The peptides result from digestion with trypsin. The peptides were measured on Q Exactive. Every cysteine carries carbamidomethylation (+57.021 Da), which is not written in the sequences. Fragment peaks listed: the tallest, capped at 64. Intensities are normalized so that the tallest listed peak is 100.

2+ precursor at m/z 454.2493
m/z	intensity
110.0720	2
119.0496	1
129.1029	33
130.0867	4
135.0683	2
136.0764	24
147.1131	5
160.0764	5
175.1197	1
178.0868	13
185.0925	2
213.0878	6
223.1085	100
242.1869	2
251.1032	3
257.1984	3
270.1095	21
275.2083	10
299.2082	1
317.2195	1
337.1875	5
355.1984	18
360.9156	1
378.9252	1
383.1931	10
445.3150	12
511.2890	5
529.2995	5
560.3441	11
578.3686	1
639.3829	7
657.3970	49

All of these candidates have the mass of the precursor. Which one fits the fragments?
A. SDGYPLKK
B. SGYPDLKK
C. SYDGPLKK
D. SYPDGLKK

D
How many b and y ions match? 2 for A, 2 for B, 4 for C and 6 for D.

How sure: 99%
Ions assigned: {"y1-H2O": 129.1029, "y1-NH3": 130.0867, "immonium Y": 136.0764, "y1": 147.1131, "internal-PD-CO": 185.0925, "internal-PD": 213.0878, "a2": 223.1085, "internal-LK": 242.1869, "b2": 251.1032, "y2-H2O": 257.1984, "internal-PDG": 270.1095, "y2": 275.2083, "internal-GLK": 299.2082, "internal-PDGL": 383.1931, "y4": 445.3150, "internal-PDGLK": 511.2890, "y5": 560.3441, "y6-H2O": 639.3829, "y6": 657.3970}